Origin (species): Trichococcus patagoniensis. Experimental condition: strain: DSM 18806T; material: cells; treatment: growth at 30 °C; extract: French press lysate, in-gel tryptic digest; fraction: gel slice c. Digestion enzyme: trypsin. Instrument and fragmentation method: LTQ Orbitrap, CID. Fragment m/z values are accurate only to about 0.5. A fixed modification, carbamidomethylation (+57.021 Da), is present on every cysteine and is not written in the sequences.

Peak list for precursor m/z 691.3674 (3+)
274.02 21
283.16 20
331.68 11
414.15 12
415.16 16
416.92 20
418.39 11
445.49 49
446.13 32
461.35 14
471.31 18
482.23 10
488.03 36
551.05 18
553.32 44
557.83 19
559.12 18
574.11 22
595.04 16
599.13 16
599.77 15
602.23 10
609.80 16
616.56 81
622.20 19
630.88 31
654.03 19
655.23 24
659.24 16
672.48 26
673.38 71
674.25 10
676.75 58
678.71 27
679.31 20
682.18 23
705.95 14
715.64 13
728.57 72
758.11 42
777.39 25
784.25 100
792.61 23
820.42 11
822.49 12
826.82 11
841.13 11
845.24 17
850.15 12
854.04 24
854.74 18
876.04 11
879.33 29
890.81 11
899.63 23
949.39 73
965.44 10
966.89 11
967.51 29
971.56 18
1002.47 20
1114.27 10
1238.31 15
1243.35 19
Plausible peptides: {"FGNTHALLLFENVQDVVR": "very high"}
Mods: none; Molecular formula: C94H146N26O27; Calculated mass: 2071.0851 Da; Matched intensity: 30%; Bond coverage: 12 of 17; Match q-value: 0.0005; Source protein: PTS system mannose-specific EIIAB component (C8U37_10881, A0A2T5IL11); Protein's organism: Trichococcus patagoniensis; Residues whose order the peaks leave open: F1-T4, A6-L8
Ions assigned: {"274.02": "y2", "415.16": "y7++", "488.03": "y4", "553.32": "y9++", "557.83": "b10++", "599.13": "y5-NH3", "609.80": "y10++", "622.20": "b11++", "679.31": "b12++", "728.57": "b13++", "758.11": "y13++", "826.82": "y14++", "850.15": "b15++", "949.39": "b17++", "967.51": "b9", "1114.27": "b10", "1243.35": "b11"}